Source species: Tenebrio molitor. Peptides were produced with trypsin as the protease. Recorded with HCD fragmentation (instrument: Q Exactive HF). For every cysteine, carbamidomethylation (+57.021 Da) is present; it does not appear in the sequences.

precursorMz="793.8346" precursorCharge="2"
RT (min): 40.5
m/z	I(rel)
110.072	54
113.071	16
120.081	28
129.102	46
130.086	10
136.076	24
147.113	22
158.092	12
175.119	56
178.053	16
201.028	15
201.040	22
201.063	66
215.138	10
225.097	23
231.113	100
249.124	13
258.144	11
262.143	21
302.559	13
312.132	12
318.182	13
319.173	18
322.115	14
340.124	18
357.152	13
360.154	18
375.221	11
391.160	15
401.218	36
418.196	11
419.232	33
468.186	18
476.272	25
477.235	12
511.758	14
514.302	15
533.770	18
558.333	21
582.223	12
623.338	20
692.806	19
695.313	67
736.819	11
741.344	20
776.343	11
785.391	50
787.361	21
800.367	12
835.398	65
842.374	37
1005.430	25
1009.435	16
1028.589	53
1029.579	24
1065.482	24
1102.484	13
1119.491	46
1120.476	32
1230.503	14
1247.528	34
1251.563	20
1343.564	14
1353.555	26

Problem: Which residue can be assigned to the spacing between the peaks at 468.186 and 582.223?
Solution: gap=114.037; residue=asparagine (N); residue mass=114.043

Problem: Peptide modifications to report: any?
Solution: Yes. To be listed: deamidation on N1.

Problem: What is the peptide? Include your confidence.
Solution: N[Deamidated]SHQNYFYQNDR
Match confidence: 90%
Lower-ranked matches: -

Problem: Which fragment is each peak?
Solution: {"imm H": 110.072, "imm F": 120.081, "imm Y": 136.076, "y(1)-NH3": 158.092, "y(1)": 175.119, "a(3)": 312.132, "b(3)-H2O": 322.115, "b(3)": 340.124, "b(4)": 468.186, "b(5)": 582.223, "y(10)^2": 692.806, "y(5)": 695.313, "y(6)": 842.374, "y(7)": 1005.430, "y(8)": 1119.491, "y(9)-NH3": 1230.503, "y(9)": 1247.528}

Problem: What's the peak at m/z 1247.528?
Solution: Peak at m/z 1247.528, assigned y(9): the last 9 residues (QNYFYQNDR), charge 1+.

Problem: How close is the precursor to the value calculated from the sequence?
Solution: The calculated m/z comes out at 793.8346, for an error of 0.0 ppm.

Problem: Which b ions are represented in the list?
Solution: b3, b4 and b5.

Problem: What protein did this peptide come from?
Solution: Uncharacterized protein (GEV33_014425, A0A8J6H507), residues 2016 to 2027.